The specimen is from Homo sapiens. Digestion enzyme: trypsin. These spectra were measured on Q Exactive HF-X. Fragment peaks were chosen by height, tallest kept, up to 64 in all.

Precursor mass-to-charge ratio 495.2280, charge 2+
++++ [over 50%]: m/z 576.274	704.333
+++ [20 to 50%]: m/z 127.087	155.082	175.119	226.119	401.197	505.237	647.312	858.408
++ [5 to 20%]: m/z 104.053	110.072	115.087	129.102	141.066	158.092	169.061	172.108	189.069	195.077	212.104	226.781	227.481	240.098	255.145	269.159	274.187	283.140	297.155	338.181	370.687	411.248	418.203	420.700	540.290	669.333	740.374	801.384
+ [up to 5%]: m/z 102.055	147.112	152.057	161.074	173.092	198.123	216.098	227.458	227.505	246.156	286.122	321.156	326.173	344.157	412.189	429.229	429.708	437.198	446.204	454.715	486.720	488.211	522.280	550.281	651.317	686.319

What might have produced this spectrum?
MGPGAASGGER
Estimated confidence: 99%
Could also be: -

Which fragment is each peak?
704.33 y8 | 576.27 y6 | 401.20 y9 2+ | 505.24 y5 | 647.31 y7 | 155.08 internal-GP | 175.12 y1 | 226.12 internal-PGA | 858.41 y10 | 127.09 internal-GP-CO | 104.05 immonium M | 418.20 y4 | 801.38 y9 | 212.10 internal-GPG | 283.14 internal-GPGA | 420.70 y10-H2O 2+ | 297.16 internal-PGAA | 158.09 y1-NH3 | 189.07 b2 | 429.71 y10 2+ | 286.12 b3 | 488.21 y5-NH3 | 102.06 immonium E | 161.07 a2 | 686.32 y8-H2O | 216.10 internal-ASG | 344.16 y3-NH3

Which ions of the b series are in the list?
b2 and b3.

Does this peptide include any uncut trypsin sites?
None were missed.